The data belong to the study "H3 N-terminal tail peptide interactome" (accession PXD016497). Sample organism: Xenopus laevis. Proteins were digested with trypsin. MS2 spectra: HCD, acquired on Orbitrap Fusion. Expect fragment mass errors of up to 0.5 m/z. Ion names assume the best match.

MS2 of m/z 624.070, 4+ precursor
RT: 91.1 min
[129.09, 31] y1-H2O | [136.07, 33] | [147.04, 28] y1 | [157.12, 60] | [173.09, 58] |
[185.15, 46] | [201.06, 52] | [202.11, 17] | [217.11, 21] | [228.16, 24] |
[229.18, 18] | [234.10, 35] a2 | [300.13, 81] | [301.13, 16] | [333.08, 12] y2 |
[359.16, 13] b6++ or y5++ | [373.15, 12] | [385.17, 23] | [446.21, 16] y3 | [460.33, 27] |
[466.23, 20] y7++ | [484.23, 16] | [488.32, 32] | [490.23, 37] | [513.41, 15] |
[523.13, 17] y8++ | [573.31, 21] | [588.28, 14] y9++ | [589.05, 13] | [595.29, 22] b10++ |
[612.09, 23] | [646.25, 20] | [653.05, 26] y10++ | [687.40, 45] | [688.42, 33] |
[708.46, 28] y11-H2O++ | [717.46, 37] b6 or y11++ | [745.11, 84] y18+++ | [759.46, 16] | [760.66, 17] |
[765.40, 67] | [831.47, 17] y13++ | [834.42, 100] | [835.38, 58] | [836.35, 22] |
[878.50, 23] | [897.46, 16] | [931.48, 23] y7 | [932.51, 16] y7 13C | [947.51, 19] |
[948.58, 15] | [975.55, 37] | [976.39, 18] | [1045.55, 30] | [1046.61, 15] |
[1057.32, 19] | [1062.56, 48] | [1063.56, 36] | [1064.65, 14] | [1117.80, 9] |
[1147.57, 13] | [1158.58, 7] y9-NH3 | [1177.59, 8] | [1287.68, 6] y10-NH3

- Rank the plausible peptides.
  NFSIRVDEVEEMLTNNRIWK
Probability correct: 0.99